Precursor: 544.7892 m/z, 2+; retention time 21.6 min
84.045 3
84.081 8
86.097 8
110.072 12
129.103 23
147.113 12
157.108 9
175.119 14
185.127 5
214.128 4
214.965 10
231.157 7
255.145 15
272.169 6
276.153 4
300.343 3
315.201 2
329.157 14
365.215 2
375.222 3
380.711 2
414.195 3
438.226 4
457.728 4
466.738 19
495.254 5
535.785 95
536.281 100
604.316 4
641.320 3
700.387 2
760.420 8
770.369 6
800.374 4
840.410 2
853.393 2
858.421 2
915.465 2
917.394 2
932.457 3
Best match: GRDRGFGAPR
Estimated probability: 0.99
Other candidates: none
Mods: none
Calculated mass: 1087.5635 Da
Matched intensity: 65%
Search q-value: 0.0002
Observed mass: 1087.564 Da
Labelled peaks: 157.108 y1-H2O, 175.119 y1, 214.128 b2, 255.145 y2-NH3, 272.169 y2, 329.157 b3, 380.711 y7++, 438.226 y8++, 457.728 b9++, 535.785 prec-H2O++, 536.281 prec-NH3++, 604.316 y6, 760.420 y7, 800.374 b8-NH3, 858.421 y8-NH3

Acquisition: The sample was obtained from Mus musculus. Experimental condition: material: nuclear extract; extract: GFP-trap immunoprecipitate. Proteins were cut into peptides with trypsin. The instrument in this experiment was Q Exactive HF-X; ions were fragmented by HCD.